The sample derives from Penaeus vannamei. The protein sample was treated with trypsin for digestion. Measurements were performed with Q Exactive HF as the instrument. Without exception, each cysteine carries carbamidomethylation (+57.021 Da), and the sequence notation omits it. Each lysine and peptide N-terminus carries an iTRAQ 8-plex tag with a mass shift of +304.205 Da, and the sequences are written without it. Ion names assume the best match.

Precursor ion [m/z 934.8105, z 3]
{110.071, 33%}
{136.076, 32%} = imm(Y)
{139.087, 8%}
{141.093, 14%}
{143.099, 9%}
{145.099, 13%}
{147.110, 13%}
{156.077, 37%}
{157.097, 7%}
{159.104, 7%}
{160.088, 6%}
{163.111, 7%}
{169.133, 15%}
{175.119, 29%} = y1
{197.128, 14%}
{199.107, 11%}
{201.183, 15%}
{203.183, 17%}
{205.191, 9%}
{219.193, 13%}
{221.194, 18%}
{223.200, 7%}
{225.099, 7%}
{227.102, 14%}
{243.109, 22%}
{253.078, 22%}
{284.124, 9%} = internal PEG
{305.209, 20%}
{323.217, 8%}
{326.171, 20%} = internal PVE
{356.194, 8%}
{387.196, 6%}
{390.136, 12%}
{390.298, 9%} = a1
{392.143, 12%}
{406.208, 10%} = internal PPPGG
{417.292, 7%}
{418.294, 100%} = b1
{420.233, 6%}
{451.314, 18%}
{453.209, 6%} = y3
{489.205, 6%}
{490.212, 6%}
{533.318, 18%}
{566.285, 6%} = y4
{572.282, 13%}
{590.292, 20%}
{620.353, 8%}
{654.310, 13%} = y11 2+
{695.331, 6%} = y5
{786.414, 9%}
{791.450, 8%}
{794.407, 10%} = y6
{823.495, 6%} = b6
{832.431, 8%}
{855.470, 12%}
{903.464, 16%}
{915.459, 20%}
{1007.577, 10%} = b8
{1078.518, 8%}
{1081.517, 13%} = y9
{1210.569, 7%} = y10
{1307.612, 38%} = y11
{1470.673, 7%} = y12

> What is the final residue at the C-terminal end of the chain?
Arginine, written R.

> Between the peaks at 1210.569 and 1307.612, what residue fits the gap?
The separation is 97.043, consistent with proline (P) at residue mass 97.053.

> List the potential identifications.
LPPPGGPSPVEYPEGTEVEIYDR, 99%

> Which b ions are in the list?
b1, b6 and b8.

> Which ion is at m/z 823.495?
For m/z 823.495, the assignment is b6: the first 6 residues (LPPPGG), charge 1+.